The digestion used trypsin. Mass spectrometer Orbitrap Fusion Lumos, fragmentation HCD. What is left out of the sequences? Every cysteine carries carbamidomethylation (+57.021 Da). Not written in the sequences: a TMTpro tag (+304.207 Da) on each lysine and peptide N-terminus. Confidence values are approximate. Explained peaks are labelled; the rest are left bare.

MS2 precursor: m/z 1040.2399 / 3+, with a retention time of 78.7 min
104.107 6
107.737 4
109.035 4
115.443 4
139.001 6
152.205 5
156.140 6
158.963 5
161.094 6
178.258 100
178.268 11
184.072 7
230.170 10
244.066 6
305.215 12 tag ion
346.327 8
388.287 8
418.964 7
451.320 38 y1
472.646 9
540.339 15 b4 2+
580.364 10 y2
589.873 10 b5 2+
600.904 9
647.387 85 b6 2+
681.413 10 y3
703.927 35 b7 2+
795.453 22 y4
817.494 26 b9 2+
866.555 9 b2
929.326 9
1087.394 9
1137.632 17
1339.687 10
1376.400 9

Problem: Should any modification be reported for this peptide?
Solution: None.

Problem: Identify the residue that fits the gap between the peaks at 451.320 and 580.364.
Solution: Peak-to-peak difference 129.044; matches glutamate (E), residue mass 129.043.

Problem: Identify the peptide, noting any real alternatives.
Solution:
1. EKVNVDIINFGEEEVNTEK, 0.99

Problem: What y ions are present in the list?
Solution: y1, y2, y3 and y4.